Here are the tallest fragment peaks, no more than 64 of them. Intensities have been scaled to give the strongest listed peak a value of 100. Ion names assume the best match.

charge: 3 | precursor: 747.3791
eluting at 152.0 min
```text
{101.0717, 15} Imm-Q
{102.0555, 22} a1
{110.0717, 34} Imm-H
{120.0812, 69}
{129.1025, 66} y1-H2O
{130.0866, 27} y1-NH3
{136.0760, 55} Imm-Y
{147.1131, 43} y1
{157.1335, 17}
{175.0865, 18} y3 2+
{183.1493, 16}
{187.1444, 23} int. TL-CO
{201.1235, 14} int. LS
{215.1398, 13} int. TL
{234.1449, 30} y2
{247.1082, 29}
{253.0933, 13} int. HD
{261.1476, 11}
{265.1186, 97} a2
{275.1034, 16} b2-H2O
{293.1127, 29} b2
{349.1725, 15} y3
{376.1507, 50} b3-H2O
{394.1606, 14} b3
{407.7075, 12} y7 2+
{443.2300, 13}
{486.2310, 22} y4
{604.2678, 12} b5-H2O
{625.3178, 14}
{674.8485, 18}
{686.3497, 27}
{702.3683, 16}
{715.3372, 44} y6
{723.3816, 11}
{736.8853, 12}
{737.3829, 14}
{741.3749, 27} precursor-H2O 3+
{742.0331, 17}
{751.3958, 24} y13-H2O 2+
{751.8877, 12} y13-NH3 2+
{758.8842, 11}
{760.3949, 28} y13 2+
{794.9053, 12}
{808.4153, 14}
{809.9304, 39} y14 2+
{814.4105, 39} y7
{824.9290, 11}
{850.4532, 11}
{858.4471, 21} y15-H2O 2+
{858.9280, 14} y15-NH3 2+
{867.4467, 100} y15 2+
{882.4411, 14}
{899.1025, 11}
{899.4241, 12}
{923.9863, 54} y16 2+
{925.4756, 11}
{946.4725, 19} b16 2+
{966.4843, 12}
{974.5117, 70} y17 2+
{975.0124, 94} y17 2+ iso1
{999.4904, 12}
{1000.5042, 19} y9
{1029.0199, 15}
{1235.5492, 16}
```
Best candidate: EYTLDVYRLSSVVTQHDSK
Confidence: very high
Calculated monoisotopic mass: 2239.1121 Da
Precursor error: +1.5 ppm
Species: Homo sapiens
Neutral mass: 2239.115 Da

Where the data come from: In terms of species, the sample is from Homo sapiens. enzyme=trypsin. Fragmentation by HCD.